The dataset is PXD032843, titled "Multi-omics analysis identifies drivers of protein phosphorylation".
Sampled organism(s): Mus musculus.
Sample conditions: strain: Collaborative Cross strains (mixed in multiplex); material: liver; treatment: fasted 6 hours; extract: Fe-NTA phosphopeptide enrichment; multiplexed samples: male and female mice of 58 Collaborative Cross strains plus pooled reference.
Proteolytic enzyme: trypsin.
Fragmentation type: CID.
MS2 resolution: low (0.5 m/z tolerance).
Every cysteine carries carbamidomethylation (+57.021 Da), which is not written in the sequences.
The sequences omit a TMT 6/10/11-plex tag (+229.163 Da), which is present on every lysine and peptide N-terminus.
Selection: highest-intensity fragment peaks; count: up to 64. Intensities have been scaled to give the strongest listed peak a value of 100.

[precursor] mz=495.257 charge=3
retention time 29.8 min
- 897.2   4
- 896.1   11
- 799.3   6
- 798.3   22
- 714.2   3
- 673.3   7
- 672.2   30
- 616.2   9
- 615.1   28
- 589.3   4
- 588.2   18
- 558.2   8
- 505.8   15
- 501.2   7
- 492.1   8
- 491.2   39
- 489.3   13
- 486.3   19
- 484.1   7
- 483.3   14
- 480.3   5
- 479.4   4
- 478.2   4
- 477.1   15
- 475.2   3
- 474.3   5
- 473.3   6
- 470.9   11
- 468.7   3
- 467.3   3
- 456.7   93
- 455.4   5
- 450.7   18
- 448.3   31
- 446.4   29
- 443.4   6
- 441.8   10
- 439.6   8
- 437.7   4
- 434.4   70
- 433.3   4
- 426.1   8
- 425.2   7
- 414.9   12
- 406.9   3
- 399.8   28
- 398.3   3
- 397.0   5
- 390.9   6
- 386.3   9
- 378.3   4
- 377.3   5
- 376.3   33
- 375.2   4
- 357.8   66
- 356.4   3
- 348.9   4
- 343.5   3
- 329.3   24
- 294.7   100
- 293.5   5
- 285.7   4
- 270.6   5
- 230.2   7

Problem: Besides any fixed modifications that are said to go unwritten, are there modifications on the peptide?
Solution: The answer is yes: phosphorylation on S8.

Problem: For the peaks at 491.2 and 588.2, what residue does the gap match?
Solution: A difference of 97.0 is observed; it matches proline (P), residue mass 97.1.

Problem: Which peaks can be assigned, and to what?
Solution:
y3^2+ 294.7
y4-H3PO4^2+ 329.3
y5-H3PO4^2+ 357.8
y1 376.3
y1 M+1 377.3
y6-H3PO4^2+ 386.3
b8-H3PO4^2+ 399.8
y7-H3PO4^2+ 414.9
b8-H2O^2+ 439.6
b9-H3PO4^2+ or b8^2+ 448.3
y8-H2O^2+ or b3-H2O 483.3
p-H2O^3+ 489.3
y2 491.2
b3 501.2
b10-H3PO4^2+ 505.8
b4 558.2
y3 588.2
y3 M+1 589.3
b5 615.1
b5 M+1 616.2
b6 672.2
b6 M+1 673.3
y5-H3PO4 714.2
b8-H3PO4 798.3
b8-H3PO4 M+1 799.3
b8 896.1
b8 M+1 897.2

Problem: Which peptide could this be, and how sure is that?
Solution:
#1 LGTGGGGS(ph)PDK, 0.99

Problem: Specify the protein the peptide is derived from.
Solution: E3 ubiquitin-protein ligase CHIP (Stub1, Q9WUD1), residues 13 to 23.